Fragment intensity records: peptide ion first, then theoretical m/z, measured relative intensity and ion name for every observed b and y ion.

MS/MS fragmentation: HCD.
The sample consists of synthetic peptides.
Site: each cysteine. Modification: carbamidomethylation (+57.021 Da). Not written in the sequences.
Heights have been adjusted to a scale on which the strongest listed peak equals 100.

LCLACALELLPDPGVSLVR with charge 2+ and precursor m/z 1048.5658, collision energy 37
175.119|14 y1,
274.122|16 b2,
387.206|5 b3,
387.271|1 y3,
458.243|2 b4,
474.303|1 y4,
727.446|100 y7,
939.526|11 y9,
1052.610|4 y10,
1165.694|3 y11,
1294.737|4 y12,
1407.821|3 y13,
1478.858|2 y14

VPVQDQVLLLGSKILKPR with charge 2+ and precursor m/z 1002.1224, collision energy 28
175.119|14 y1,
272.172|42 y2,
400.267|19 y3,
539.282|16 b5,
667.341|22 b6,
732.985|25 y13 2+,
766.409|29 b7,
854.528|35 y15 2+,
898.583|64 y8,
904.062|24 y16 2+,
952.588|100 y17 2+,
1011.667|50 y9,
1124.751|38 y10,
1237.835|68 y11,
1579.989|26 y14,
1603.978|16 b15

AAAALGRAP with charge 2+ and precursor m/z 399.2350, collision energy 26
143.081|86 b2,
214.119|62 b3,
363.716|36 y8 2+,
400.230|100 y4,
513.314|81 y5,
584.352|95 y6,
655.389|83 y7

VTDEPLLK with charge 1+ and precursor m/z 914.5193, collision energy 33
147.113|10 y1,
201.123|10 b2,
260.197|33 y2,
316.150|16 b3,
373.281|7 y3,
445.193|23 b4,
470.334|100 y4,
542.246|22 b5,
599.376|14 y5,
655.330|14 b6,
714.403|6 y6,
768.414|5 b7,
815.451|5 y7

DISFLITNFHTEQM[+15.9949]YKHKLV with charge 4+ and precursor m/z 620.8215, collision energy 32
118.086|27 y1,
229.118|100 b2,
231.170|17 y2,
316.150|30 b3,
359.265|25 y3,
463.219|7 b4,
477.247|2 y11 3+,
496.324|25 y4,
531.792|2 y8 2+,
564.284|7 y13 3+,
576.303|3 b5,
596.313|2 y9 2+,
597.966|21 y14 3+,
624.419|6 y5,
635.661|27 y15 3+,
646.837|7 y10 2+,
673.356|18 y16 3+,
715.366|18 y11 2+,
722.379|4 y17 3+,
751.389|3 y18 3+,
788.901|12 y12 2+,
845.922|17 y13 2+,
896.446|69 y14 2+,
952.988|40 y15 2+,
1009.530|22 y16 2+,
1062.576|2 y8,
1191.619|3 y9,
1292.667|3 y10

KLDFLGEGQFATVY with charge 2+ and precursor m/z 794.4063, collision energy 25
182.081|34 y1,
242.186|4 b2,
281.150|94 y2,
357.213|13 b3,
382.197|20 y3,
453.234|7 y4,
494.759|9 b9 2+,
504.282|16 b4,
568.293|37 b10 2+,
600.303|7 y5,
603.811|39 b11 2+,
617.366|48 b5,
654.335|100 b12 2+,
674.387|9 b6,
703.869|33 b13 2+,
803.430|37 b7,
971.447|6 y9,
988.510|53 b9,
1135.578|27 b10,
1206.615|47 b11,
1307.663|58 b12,
1406.731|9 b13

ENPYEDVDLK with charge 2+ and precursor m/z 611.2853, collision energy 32
147.113|22 y1,
244.093|28 b2,
260.197|74 y2,
341.146|1 b3,
375.224|21 y3,
474.292|22 y4,
489.743|100 y8 2+,
504.209|1 b4,
546.764|1 y9 2+,
589.319|32 y5,
718.362|56 y6,
881.425|51 y7,
978.478|72 y8,
1092.521|1 y9

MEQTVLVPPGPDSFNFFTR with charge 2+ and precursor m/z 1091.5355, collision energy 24
261.090|2 b2,
389.149|4 b3,
490.197|2 b4,
589.265|7 b5,
684.346|7 y5,
691.330|16 y12 2+,
702.349|15 b6,
801.417|16 b7,
918.447|1 y7,
1187.548|4 y10,
1284.601|3 y11,
1381.654|100 y12,
1480.722|6 y13,
1593.806|7 y14

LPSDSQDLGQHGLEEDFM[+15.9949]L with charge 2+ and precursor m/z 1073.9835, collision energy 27
211.144|27 b2,
279.137|84 y2,
298.176|14 b3,
413.203|35 b4,
426.206|50 y3,
500.235|12 b5,
541.233|13 y4,
618.286|6 b12 2+,
628.294|19 b6,
670.275|13 y5,
739.350|20 b14 2+,
743.321|66 b7,
799.318|10 y6,
803.871|23 b15 2+,
856.405|26 b8,
861.384|95 b16 2+,
913.426|8 b9,
934.919|51 b17 2+,
969.423|17 y8,
1008.436|98 b18 2+,
1017.441|100 y18 2+,
1041.485|22 b10,
1106.482|39 y9,
1178.544|36 b11,
1235.565|25 b12,
1291.562|46 y11,
1348.649|25 b13,
1404.646|27 y12,
1477.692|25 b14,
1519.673|12 y13,
1606.734|18 b15,
1721.761|22 b16,
1734.764|10 y15,
1868.830|18 b17,
1936.823|9 y17

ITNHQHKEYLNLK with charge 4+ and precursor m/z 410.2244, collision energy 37
147.113|100 y1,
215.139|4 b2,
260.197|47 y2,
374.240|46 y3,
422.219|4 b10 3+,
437.239|5 y10 3+,
475.253|4 y11 3+,
487.324|28 y4,
494.752|4 b8 2+,
522.795|4 y8 2+,
576.283|6 b9 2+,
650.387|36 y5,
655.354|11 y10 2+,
731.358|5 b6,
779.430|42 y6,
907.525|15 y7,
1044.584|13 y8

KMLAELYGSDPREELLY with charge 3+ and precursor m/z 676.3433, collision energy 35
182.081|100 y1,
260.143|2 b2,
295.165|14 y2,
373.227|7 b3,
444.264|6 b4,
573.307|12 b5,
686.391|17 b6,
745.869|1 b13 2+,
810.390|18 b14 2+,
822.436|1 y6,
849.454|8 b7,
866.932|15 b15 2+,
906.475|2 b8,
919.488|8 y7,
923.474|4 b16 2+,
1108.534|19 b10,
1178.569|1 y10

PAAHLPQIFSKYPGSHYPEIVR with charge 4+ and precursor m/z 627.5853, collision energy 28
169.097|21 b2,
175.119|19 y1,
240.134|13 b3,
307.187|14 y5 2+,
358.198|26 b7 2+,
377.193|11 b4,
387.271|8 y3,
388.719|9 y6 2+,
414.740|8 b8 2+,
490.277|18 b5,
577.801|20 y10 2+,
577.970|30 b16 3+,
613.367|100 y5,
632.325|26 b17 3+,
659.333|16 y11 2+,
673.355|24 y17 3+,
715.389|17 b7,
723.380|14 y12 2+,
766.896|19 y13 2+,
776.430|18 y6,
828.473|16 b8,
840.431|21 y14 2+

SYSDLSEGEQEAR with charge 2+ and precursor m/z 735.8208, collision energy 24
175.119|18 y1,
246.156|9 y2,
251.103|40 b2,
338.135|9 b3,
375.199|10 y3,
453.162|25 b4,
503.257|16 y4,
566.246|20 b5,
610.773|9 y11 2+,
632.300|9 y5,
653.278|10 b6,
689.321|60 y6,
818.364|37 y7,
905.396|100 y8,
1018.480|20 y9,
1133.507|11 y10,
1220.539|39 y11

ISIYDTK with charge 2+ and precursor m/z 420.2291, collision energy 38
147.113|46 y1,
201.123|48 b2,
248.160|100 y2,
363.187|26 y3,
526.251|29 y4,
639.335|7 y5,
726.367|22 y6